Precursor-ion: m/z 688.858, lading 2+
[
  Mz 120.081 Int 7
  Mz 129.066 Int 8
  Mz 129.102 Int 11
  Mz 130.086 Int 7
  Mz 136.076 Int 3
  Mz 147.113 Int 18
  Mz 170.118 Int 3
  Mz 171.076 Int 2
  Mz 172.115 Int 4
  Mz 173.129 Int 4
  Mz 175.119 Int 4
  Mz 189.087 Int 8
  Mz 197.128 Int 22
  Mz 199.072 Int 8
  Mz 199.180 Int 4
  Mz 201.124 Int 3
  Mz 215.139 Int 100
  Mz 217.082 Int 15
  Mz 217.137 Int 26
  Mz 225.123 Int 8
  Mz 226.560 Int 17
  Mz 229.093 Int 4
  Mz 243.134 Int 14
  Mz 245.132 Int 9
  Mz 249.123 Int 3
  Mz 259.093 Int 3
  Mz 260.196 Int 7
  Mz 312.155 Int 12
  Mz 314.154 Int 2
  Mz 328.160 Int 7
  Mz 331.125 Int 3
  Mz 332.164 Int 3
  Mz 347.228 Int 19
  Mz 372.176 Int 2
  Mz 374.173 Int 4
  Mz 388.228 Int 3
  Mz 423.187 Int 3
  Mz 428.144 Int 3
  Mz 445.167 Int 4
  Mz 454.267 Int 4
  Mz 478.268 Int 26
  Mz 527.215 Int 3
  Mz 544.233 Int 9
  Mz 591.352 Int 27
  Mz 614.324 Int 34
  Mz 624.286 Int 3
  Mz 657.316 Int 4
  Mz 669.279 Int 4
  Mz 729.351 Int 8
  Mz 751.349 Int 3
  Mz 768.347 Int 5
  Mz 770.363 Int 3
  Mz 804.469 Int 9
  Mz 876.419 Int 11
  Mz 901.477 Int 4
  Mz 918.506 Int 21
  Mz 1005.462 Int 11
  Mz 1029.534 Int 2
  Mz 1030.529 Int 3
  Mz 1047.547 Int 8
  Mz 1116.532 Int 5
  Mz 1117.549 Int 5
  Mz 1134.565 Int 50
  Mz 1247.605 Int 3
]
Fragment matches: y1 +K = 147.11, y2 +I = 260.20, y3 +S = 347.23, y4 +M = 478.27, y5 +I = 591.35, y7 +NV = 804.47, y8 +N = 918.51, y9 +E = 1047.55, b2 +EI = 243.13, y1-H2O = 129.10, y1-NH3 = 130.09, y8-NH3 = 901.48, y9-H2O = 1029.53, y9-NH3 = 1030.53, y10-NH3 = 1117.55, b2-H2O = 225.12, b3-H2O = 312.16, b6-H2O = 669.28, b7-H2O = 768.35, a2 = 215.14, IS-CO internal = 173.13, SE-CO internal = 189.09, SE-H2O internal = 199.07, IS internal = 201.12, SE internal = 217.08, NN internal = 229.09, IMS-H2O internal = 314.15, NNV internal = 328.16, SEN internal = 331.13, IMS internal = 332.16, SENN internal = 445.17
Candidate peptides:
1) EISENNVIMSIK	0.99
PTMs: none
Calculated mass: 1375.7017 Da
Matched intensity: 57%
Bonds covered: 9 of 11
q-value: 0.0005
From protein: Monosaccharide ABC transporter ATP-binding protein, CUT2 family (Ferpe_1691, H9UE06)
Protein positions: 273-284
Residues the ladder does not order: E1-I2, N6-V7
Looks chimeric with: MLEEFDPEAAAR, charge 2, m/z 689.82; its peaks: y1 = 175.12, b2 = 245.13, b3 = 374.17, y4 = 388.23, y6 = 614.32, y7 = 729.35, y8 = 876.42, y9 = 1005.46

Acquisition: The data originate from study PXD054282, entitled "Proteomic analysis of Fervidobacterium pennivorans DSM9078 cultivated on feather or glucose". The sample material stems from Fervidobacterium pennivorans DSM 9078. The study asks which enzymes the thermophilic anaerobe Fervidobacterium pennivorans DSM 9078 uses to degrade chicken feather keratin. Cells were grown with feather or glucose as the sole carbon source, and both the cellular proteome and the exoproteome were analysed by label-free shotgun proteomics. The sample: strain: DSM 9078; genome: CP003260. Cleavage enzyme: trypsin. The experiment used Orbitrap Exploris 480 as its mass spectrometer.